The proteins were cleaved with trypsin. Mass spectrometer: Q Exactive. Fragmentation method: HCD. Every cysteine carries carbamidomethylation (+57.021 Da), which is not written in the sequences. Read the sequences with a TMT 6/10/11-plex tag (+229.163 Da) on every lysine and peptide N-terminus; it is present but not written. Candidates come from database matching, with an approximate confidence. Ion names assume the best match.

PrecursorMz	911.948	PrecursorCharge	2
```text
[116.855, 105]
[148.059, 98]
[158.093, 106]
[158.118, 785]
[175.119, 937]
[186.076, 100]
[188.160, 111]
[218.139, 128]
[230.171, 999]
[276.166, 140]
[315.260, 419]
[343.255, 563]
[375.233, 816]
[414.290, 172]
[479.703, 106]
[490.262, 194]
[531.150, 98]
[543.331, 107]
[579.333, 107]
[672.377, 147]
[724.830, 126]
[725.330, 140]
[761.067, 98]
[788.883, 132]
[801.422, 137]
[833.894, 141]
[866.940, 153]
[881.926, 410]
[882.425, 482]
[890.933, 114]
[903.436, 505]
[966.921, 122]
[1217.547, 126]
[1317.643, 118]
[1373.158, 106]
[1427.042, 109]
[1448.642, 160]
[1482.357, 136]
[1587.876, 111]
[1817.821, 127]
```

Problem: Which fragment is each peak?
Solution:
ion	m/z
y1+	175.119
y2+	276.166
y3+	375.233
y4+	490.262
b1+	343.255
b2+	414.290
b3+	543.331
b4+	672.377
b5+	801.422
b10+	1448.642
b10++	724.830
y1-NH3+	158.093
a1+	315.260
parent-NH3++	903.436
whole tag	230.171
b10++ 13C	725.330

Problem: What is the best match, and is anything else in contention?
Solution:
1) LAEEESCREDVTR [0.99]